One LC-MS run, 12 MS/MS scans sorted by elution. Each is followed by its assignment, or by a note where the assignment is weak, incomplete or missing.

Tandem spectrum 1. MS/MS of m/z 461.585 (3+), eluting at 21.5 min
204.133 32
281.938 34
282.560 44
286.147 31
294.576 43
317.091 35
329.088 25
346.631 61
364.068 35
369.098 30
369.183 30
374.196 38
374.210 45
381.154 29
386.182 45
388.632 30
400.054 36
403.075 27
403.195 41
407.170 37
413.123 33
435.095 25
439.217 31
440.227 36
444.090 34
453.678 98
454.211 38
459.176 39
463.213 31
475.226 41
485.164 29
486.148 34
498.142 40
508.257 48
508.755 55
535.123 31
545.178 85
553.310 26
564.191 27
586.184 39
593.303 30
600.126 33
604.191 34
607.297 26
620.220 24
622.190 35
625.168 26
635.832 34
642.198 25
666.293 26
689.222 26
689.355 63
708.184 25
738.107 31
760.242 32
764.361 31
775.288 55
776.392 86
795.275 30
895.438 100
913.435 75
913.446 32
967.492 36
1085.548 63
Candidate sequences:
1. IALATHSTVDAQR, probability 90%
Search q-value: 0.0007
Taxon: Caulobacter vibrioides
Residues whose order the peaks leave open: I1-L3, A4-T5, T8-D10, A11-R13
Ions assigned: 286.147 = y2-NH3+; 374.210 = y3+; 689.355 = y6+; 776.392 = y7+; 895.438 = y8-H2O+; 913.446 = y8+; 1085.548 = y10+

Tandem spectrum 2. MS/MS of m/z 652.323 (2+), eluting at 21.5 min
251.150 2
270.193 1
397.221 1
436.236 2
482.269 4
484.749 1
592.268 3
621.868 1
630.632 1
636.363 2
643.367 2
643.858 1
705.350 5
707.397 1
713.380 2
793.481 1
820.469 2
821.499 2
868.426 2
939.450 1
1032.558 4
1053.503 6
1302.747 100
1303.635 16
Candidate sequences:
1. HINAYLGGTSDR, probability 90%
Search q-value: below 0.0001
Taxon: Caulobacter vibrioides
Residues whose order the peaks leave open: H1-I2, A4-Y5, G7-R12
Ions assigned: 251.150 = b2+; 592.268 = y6+; 705.350 = y7+; 939.450 = y9+; 1053.503 = y10+; 1303.635 = precursor+
Another precursor seems to contribute: LRPDLAPGHVAR [z=2] - 270.193 = b2+; 482.269 = b4+; 707.397 = y7+; 820.469 = b8+; 1032.558 = y10+

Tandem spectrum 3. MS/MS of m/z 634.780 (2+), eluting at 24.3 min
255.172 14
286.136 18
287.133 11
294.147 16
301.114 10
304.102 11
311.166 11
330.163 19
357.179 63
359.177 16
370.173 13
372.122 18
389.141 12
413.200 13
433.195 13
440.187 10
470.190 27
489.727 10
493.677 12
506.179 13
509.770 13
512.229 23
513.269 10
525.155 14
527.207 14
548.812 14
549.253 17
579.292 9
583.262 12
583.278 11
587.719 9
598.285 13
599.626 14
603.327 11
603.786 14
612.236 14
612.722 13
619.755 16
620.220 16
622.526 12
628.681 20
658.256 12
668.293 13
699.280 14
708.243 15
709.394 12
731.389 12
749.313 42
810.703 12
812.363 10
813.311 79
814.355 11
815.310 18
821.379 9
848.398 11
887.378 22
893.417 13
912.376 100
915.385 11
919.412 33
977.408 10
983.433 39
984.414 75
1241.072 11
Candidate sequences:
1. GDIAVDDASMM(ox)K, probability 75%
2. GDIAVDDASM(ox)MK, probability 20%
These differ only in where the modification sits.
Taxon: Caulobacter vibrioides
Ions assigned for the first candidate: 286.136 = b3+; 294.147 = y2+; 357.179 = b4+; 512.229 = y4+; 583.262 = y5+; 668.293 = b7-H2O+; 749.313 = y7-CH4SO+; 813.311 = y7+; 912.376 = y8+; 983.433 = y9+

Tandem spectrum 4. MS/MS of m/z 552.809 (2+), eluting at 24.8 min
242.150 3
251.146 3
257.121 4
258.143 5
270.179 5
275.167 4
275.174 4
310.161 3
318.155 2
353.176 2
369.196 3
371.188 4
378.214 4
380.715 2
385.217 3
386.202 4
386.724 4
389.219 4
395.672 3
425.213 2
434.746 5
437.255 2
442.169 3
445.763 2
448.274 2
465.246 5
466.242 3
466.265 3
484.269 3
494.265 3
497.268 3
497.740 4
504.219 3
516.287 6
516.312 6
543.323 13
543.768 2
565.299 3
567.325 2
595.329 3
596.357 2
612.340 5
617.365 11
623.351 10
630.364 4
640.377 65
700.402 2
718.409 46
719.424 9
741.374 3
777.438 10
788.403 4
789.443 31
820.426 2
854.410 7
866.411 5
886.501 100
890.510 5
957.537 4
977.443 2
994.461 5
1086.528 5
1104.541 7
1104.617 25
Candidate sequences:
1. DVIHPPATVR, probability 90%
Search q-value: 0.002
Taxon: Caulobacter vibrioides
Residues whose order the peaks leave open: D1-V2, P6-R10
Ions assigned: 389.219 = y7++; 437.255 = y8-NH3++; 445.763 = y8++; 465.246 = b4+; 466.265 = PPATV internal; 543.323 = y5+; 623.351 = y6-NH3+; 640.377 = y6+; 777.438 = y7+; 890.510 = y8+; 1104.617 = precursor+

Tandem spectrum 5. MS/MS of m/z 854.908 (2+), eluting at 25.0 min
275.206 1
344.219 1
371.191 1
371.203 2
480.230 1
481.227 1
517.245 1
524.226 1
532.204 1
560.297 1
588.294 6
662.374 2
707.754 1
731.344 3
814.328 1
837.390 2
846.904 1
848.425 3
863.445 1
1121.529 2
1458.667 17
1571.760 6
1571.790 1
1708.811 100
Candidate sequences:
1. HIHEASDGAEALATMR, probability 90%
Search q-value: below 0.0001
Taxon: Caulobacter vibrioides
Residues whose order the peaks leave open: H3-E4, S6-E10, A11-R16
Ions assigned: 517.245 = b4+; 524.226 = b10++; 560.297 = a5+; 588.294 = b5+; 662.374 = y6+; 1121.529 = y11+; 1458.667 = y14+; 1571.760 = y15+; 1708.811 = precursor+

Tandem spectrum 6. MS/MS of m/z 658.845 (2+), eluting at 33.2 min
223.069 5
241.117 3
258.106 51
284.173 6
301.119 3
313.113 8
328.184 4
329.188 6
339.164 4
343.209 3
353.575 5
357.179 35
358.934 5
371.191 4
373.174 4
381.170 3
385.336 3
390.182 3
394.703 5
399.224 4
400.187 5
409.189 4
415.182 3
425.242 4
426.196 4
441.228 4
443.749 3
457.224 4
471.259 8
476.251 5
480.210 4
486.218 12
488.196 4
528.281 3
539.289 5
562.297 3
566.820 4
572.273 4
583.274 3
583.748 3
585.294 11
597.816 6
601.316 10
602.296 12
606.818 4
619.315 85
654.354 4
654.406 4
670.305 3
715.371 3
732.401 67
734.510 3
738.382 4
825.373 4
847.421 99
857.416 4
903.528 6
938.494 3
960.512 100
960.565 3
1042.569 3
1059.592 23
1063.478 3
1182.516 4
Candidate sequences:
1. DAAVIDIGSNSVR, probability 99%
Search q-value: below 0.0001
Taxon: Caulobacter vibrioides
Residues whose order the peaks leave open: D1-A3, S9-R13
Ions assigned: 258.106 = b3+; 339.164 = b4-H2O+; 343.209 = y3-H2O+; 357.179 = b4+; 373.174 = DIGS internal; 399.224 = AVID internal; 562.297 = y5+; 585.294 = b6+; 601.316 = y6-H2O+; 602.296 = y6-NH3+; 619.315 = y6+; 715.371 = y7-NH3+; 732.401 = y7+; 847.421 = y8+; 960.512 = y9+; 1042.569 = y10-NH3+; 1059.592 = y10+

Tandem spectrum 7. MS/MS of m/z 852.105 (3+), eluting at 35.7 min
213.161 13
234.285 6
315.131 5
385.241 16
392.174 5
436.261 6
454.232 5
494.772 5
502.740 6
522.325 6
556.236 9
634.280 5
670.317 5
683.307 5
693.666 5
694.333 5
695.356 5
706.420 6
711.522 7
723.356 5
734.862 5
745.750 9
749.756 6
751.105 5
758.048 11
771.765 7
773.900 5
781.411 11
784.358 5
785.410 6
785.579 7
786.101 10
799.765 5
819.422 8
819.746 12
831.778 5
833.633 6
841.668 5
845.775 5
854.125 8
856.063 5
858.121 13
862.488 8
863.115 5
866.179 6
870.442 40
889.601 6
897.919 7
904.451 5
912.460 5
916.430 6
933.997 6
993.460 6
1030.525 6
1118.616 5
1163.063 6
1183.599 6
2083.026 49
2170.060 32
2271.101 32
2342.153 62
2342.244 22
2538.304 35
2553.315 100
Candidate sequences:
1. VLATSGC(cam)DLLTVHAEPQVM(ox)QAAVK, probability 90%
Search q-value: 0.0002
Taxon: Caulobacter vibrioides
Residues whose order the peaks leave open: V1-L2, G6-L9, T11-K24
Ions assigned: 213.161 = b2+; 385.241 = b4+; 454.232 = EPQV internal; 819.422 = y15++; 1030.525 = b10+; 1163.063 = y22-NH3++; 2083.026 = y19+; 2170.060 = y20+; 2271.101 = y21+; 2342.153 = y22+

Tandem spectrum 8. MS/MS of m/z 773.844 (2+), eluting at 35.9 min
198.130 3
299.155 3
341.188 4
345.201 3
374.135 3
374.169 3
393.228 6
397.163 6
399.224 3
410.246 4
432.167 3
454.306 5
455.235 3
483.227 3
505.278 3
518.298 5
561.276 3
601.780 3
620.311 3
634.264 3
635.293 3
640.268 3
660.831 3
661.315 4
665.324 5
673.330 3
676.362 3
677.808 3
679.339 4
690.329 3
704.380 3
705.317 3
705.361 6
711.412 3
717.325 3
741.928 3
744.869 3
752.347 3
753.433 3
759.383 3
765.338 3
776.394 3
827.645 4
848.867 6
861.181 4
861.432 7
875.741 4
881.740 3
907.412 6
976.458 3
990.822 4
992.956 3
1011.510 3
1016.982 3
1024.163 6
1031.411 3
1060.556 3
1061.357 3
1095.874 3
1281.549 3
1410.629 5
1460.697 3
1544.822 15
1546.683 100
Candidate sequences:
1. HGAMGWMEETLER, probability 90%
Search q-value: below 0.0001
Taxon: Caulobacter vibrioides
Residues whose order the peaks leave open: G2-A3, G5-W6, M7-E9, T10-R13
Ions assigned: 397.163 = b4+; 518.298 = y4+; 640.268 = b6+; 705.317 = y12++; 765.338 = precursor-NH3++; 907.412 = y7+; 1281.549 = y10+; 1546.683 = precursor+

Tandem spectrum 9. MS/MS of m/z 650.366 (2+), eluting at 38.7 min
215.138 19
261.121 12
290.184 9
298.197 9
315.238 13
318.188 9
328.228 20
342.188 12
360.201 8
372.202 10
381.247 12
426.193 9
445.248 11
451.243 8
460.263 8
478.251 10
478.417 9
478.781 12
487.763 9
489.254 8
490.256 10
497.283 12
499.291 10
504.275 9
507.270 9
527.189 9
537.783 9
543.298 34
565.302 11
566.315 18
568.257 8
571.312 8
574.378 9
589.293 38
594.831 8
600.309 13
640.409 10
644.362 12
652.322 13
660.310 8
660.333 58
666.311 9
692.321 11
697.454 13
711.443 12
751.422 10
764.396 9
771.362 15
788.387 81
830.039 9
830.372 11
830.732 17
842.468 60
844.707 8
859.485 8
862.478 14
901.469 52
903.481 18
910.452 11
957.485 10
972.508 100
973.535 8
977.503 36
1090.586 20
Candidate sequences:
1. TLLALQAEIDGR, probability 99%
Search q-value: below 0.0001
Taxon: Caulobacter vibrioides
Residues whose order the peaks leave open: T1-L2, E8-R12
Ions assigned: 215.138 = b2+; 328.228 = b3+; 381.247 = b4-H2O+; 451.243 = y8++; 478.251 = y9-NH3++; 543.298 = y10++; 589.293 = y5+; 640.409 = b6+; 660.333 = y6+; 711.443 = b7+; 771.362 = y7-NH3+; 788.387 = y7+; 901.469 = y8+; 972.508 = y9+

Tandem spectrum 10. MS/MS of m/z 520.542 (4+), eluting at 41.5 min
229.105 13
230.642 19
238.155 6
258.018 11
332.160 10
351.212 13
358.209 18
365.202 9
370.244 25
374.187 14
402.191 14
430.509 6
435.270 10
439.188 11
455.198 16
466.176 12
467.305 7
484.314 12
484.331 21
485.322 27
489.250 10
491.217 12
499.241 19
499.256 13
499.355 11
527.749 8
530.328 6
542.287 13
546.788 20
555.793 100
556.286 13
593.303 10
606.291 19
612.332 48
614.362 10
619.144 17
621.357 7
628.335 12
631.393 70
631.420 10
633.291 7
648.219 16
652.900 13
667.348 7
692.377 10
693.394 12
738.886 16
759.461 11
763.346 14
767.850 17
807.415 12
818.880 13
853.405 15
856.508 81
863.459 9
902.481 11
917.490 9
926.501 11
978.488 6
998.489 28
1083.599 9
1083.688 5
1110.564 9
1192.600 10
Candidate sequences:
1. AHRPPPPEDLIPQFPLVR, probability 90%
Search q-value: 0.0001
Taxon: Caulobacter vibrioides
Residues whose order the peaks leave open: A1-R3, P4-D9, P15-R18
Ions assigned: 365.202 = b3+; 370.244 = y3-NH3+; 467.305 = y4-NH3+; 484.331 = y4+; 499.241 = b9++; 542.287 = b5-NH3+; 546.788 = b10-H2O++; 555.793 = b10++; 612.332 = b11++; 614.362 = y5-NH3+; 631.393 = y5+; 633.291 = PPPPED internal; 759.461 = y6+; 856.508 = y7+; 1110.564 = b10+

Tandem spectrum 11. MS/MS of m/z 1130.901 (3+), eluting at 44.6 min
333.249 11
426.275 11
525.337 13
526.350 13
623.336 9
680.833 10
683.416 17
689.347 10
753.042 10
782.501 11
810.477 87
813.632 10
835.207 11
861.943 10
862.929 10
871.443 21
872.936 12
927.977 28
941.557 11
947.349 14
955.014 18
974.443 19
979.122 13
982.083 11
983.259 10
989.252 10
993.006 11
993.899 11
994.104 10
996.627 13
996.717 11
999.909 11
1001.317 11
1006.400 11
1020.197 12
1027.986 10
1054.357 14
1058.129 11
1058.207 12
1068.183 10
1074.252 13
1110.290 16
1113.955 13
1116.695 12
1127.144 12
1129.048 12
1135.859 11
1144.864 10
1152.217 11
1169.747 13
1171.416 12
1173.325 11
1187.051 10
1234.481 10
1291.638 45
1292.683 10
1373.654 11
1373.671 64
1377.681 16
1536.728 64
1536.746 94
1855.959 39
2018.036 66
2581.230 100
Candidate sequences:
1. VALLQDGIPLNDSGNYAIYPNQQMDSELIAK, probability 60%
Ions assigned: 426.275 = ALLQ internal; 525.337 = b5+; 623.336 = b6-NH3+; 810.477 = b8+; 1027.986 = y18++; 1129.048 = y20++; 1373.671 = y12+; 1536.728 = y13+; 2018.036 = b19+; 2581.230 = y23+

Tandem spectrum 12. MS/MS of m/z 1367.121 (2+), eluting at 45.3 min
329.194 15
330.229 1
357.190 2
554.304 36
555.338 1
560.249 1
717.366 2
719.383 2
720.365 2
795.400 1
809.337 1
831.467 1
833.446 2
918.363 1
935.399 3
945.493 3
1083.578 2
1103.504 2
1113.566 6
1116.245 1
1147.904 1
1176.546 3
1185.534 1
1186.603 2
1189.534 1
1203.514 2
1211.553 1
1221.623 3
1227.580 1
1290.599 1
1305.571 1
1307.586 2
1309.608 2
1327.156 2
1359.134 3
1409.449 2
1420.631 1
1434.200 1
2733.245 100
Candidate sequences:
1. DQIC(cam)AAFEQLEDEAPADLYPGAPGR, probability 90%
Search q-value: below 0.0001
Taxon: Caulobacter vibrioides
Residues whose order the peaks leave open: Q2-E8, Q9-L10, E13-A14, P15-A16, D17-L18, P20-A22, P23-R25
Ions assigned: 329.194 = y3+; 554.304 = y6+; 717.366 = y7+; 918.363 = b8-NH3+; 935.399 = b8+; 945.493 = y9+; 1113.566 = y11+; 1176.546 = b10+; 1305.571 = b11+; 1309.608 = y24++; 1420.631 = b12+; 2733.245 = precursor+

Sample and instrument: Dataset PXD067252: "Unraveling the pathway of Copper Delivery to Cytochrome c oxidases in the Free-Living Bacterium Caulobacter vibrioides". The sample was obtained from Caulobacter vibrioides NA1000. The sample: strain: NA1000; material: whole cells. Digest: trypsin. The experiment used timsTOF Pro as its mass spectrometer.